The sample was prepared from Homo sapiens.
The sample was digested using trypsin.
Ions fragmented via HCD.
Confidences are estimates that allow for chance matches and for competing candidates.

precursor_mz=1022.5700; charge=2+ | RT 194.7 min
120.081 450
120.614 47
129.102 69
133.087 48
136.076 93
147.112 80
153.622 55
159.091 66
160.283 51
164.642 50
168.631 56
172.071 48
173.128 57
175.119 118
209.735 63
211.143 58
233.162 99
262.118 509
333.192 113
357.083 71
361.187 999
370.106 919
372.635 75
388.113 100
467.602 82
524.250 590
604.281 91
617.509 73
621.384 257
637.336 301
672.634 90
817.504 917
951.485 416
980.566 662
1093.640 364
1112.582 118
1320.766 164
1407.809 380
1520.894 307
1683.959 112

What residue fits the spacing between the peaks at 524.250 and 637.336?
Observed 113.086, residue mass 113.084, matched to leucine or isoleucine (L/I).

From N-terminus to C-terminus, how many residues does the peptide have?
Peptide length = 17 residues.

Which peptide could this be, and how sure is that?
- [Carbamyl]-AFVYLSNLLYPVPLVHR | 99%

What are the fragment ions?
- b3, 361.187
- y7, 817.504
- y8, 980.566
- b4, 524.250
- b2, 262.118
- immonium F, 120.081
- b8, 951.485
- y12, 1407.809
- y9, 1093.640
- y13, 1520.894
- b5, 637.336
- y5, 621.384
- y11, 1320.766
- y1, 175.119
- a3, 333.192
- y14, 1683.959
- immonium Y, 136.076
- internal-PL, 211.143

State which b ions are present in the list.
b2, b3, b4, b5 and b8.

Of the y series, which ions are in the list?
y1, y5, y7, y8, y9, y11, y12, y13 and y14.